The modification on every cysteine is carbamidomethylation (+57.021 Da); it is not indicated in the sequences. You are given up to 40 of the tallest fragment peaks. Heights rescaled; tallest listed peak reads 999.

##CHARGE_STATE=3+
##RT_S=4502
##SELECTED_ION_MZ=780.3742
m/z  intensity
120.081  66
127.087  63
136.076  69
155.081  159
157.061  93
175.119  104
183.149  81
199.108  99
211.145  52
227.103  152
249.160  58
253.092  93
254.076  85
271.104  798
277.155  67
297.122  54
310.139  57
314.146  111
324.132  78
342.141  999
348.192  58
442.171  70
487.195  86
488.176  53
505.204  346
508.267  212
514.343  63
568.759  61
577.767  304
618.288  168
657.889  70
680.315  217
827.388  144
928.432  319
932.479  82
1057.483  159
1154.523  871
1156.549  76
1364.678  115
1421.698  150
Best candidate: (fo)-QNAYIATQGPLPETFGDFWR
P(correct): 90%
Monoisotopic mass: 2338.1018 Da
Error: -0.5 ppm
Measured neutral mass: 2338.101 Da
Residues the ladder does not order: A6-L11, G16-D17, F18-W19
Ion assignments:
imm F 120.081
int(GP-CO) 127.087
imm Y 136.076
int(GP) 155.081
b(1) 157.061
y(1) 175.119
int(PL-CO) 183.149
int(PE-CO) 199.108
int(PL) 211.145
int(PE) 227.103
int(YI-CO) 249.160
b(2)-H2O 253.092
b(2)-NH3 254.076
b(2) 271.104
int(YI) 277.155
a(3) 314.146
b(3)-H2O 324.132
b(3) 342.141
int(AYI) 348.192
b(4)-H2O 487.195
b(4)-NH3 488.176
b(4) 505.204
y(3) 508.267
y(9)-H2O 2+ 568.759
y(9) 2+ 577.767
b(5) 618.288
y(5) 680.315
y(6) 827.388
y(7) 928.432
y(8) 1057.483
y(9) 1154.523

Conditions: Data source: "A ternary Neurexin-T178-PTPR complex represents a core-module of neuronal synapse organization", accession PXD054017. The study's record names Mus musculus and Rattus norvegicus. Digestion of the proteins employed trypsin.